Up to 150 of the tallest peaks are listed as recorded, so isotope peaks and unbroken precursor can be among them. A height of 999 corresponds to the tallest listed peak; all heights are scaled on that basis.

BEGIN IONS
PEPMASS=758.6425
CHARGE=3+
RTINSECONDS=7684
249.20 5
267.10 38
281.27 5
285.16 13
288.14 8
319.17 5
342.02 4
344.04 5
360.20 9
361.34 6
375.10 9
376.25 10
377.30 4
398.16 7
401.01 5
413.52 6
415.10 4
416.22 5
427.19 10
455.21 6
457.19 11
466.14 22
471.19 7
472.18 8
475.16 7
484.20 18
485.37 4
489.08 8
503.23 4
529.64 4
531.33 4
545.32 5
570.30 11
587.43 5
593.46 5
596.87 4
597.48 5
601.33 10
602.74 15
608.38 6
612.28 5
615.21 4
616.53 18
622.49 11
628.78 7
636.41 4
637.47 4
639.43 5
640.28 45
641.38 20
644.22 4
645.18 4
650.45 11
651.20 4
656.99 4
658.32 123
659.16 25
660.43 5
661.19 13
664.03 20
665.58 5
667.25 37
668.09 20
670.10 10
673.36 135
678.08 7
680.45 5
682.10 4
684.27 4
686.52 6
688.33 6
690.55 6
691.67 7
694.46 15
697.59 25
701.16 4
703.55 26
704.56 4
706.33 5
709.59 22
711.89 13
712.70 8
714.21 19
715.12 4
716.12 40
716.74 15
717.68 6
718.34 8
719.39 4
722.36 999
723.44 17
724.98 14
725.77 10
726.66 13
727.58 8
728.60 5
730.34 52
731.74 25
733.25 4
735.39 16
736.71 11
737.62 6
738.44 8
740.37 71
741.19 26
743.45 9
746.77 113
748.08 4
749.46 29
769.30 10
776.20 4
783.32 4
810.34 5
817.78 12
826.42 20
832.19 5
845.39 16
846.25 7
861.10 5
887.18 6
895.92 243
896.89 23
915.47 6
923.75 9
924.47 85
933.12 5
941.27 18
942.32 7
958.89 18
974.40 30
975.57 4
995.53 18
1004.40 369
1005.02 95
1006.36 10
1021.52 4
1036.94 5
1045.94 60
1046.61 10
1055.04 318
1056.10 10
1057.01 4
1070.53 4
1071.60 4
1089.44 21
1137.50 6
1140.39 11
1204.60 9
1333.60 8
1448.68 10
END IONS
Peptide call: [+229.1629]-LEEEDEDDEDGERGC[+57.0215]TF, confident
Mods: a TMT 6/10/11-plex tag on the N-terminus and carbamidomethylation on C15
Calculated monoisotopic mass: 2272.9117 Da
Precursor error: -2.6 ppm
Explained intensity: 36%
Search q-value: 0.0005
Neutral mass: 2272.906 Da
Specificity: one end was not made by the enzyme
Ion assignments: 267.10 is y2, 466.14 is y4-H2O, 640.28 is y5, 641.38 is y5 13C, 658.32 is b9-H2O++, 667.25 is b9++, 730.34 is b4, 895.92 is b13++, 924.47 is b14++, 974.40 is b6, 975.57 is b6 13C, 1004.40 is b15++, 1045.94 is b16-H2O++, 1055.04 is b16++, 1089.44 is b7

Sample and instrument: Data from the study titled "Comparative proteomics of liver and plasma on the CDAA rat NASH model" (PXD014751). Sample origin: Rattus norvegicus. The sample: strain: Han Wistar (RjHan:WI); time: 12 weeks on diet; diet: CDAA and CSAA animals mixed in one TMT plex. enzyme=trypsin. How were the spectra acquired? On Orbitrap Fusion Lumos, using CID. Expect fragment mass errors of up to 0.5 m/z.